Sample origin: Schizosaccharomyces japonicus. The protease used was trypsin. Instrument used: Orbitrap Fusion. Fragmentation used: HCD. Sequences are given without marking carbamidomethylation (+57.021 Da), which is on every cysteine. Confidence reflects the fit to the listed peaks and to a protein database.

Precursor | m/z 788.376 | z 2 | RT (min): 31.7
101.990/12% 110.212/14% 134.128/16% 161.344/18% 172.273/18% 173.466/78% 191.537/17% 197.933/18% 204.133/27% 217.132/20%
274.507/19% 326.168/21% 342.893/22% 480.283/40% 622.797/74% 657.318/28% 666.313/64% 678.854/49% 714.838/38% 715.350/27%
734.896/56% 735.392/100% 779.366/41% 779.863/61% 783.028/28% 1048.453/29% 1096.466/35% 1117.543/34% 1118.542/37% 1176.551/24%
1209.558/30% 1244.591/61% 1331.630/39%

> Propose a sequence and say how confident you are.
FPSPVSHNDDLYGK
Match probability: 99%

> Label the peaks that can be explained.
- y2, 204.133
- a2, 217.132
- y4, 480.283
- y11(2+), 622.797
- y12-H2O(2+), 657.318
- y12(2+), 666.313
- y13(2+), 714.838
- precursor-H2O(2+), 779.366
- precursor-NH3(2+), 779.863
- y9, 1048.453
- b10, 1096.466
- b11, 1209.558
- y11, 1244.591
- y12, 1331.630

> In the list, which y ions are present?
y2, y4, y9, y11, y12 and y13.

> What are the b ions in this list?
b10 and b11.

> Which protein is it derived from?
Ribosomal protein (rpl1b, B6K3D8), residues 133 to 146 (not unique: other genes encoding it, 1).